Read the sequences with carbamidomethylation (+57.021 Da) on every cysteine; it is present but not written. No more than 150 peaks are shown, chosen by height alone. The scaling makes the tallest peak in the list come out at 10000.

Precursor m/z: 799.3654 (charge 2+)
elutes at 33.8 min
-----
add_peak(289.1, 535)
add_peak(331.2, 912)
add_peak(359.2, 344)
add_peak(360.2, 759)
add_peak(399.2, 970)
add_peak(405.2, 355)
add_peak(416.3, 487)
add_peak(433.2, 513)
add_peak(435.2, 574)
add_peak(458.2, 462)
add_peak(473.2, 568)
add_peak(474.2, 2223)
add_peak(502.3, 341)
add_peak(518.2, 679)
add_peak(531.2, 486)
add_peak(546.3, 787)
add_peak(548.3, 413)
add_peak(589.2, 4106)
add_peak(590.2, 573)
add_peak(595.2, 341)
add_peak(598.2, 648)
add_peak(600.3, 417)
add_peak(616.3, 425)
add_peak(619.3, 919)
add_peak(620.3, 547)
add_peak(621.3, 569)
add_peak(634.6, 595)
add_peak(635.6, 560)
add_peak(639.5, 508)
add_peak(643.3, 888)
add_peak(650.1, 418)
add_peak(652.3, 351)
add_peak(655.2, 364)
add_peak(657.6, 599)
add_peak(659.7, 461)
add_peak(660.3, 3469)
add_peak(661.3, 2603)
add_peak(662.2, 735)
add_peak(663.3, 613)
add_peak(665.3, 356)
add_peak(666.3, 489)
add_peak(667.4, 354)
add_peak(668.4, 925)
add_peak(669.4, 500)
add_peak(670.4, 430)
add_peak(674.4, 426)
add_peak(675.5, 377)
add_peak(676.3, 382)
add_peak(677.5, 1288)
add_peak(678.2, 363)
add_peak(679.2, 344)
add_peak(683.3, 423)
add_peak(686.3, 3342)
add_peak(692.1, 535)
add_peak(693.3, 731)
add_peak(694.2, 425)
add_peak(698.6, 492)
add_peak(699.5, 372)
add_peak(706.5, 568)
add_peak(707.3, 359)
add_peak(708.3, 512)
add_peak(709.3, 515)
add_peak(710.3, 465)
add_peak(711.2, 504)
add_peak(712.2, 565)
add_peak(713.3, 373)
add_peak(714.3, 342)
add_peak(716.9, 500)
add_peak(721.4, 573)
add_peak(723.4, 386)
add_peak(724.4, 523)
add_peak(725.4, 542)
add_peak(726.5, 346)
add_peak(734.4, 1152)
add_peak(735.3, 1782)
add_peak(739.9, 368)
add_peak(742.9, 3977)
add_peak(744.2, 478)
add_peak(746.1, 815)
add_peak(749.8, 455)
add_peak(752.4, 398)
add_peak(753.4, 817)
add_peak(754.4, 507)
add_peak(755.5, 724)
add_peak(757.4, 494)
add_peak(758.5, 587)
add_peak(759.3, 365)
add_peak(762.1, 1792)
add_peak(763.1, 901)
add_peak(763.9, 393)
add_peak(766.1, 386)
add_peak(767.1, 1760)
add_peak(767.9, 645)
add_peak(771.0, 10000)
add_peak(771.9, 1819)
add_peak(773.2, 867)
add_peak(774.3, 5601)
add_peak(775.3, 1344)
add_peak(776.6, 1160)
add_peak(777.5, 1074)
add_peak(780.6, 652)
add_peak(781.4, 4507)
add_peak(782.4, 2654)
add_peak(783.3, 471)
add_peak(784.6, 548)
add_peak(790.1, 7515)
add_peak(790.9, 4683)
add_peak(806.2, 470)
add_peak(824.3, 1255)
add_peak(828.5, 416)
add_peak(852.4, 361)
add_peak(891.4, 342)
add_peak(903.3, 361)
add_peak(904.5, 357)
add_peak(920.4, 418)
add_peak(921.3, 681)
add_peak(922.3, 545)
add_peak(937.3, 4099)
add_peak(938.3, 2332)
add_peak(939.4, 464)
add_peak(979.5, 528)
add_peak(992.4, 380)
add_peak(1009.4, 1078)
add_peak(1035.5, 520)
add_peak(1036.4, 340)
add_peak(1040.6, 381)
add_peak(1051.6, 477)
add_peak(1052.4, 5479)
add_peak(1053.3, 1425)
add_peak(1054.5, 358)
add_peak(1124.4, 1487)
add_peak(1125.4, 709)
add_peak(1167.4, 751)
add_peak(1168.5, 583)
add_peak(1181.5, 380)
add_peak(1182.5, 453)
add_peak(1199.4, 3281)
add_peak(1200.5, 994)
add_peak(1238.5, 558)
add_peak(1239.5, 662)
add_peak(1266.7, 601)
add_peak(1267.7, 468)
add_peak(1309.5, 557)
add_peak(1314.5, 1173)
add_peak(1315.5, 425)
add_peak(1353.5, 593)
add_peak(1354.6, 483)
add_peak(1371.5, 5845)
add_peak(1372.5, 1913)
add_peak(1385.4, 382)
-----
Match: LGDFDYNAIDNANR (confidence 50%) or LGDFDYNIADNANR (confidence 45%)
The order of two neighbouring residues is in doubt.
Assigned peaks (top candidate): 790.1 precursor-H2O++; 589.2 y5; 742.9 y13++; 474.2 y4; 1124.4 b10; 1009.4 b9; 360.2 y3; 693.3 b6-H2O; 1125.4 b10 isotope; 590.2 y5 isotope; 1238.5 b11; 1309.5 b12; 289.1 y2; 433.2 b4; 711.2 b6; 694.2 b6-H2O isotope; 683.3 a6; 548.3 b5; 992.4 b9-NH3; 405.2 a4

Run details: Conditions of this sample: run type: standard; material: synthetic tryptic peptide pool. Instrument: Orbitrap Fusion ETD; fragmentation: CID. Fragment masses are of low resolution, good to about 0.5 m/z. These are synthetic peptides, not a digest.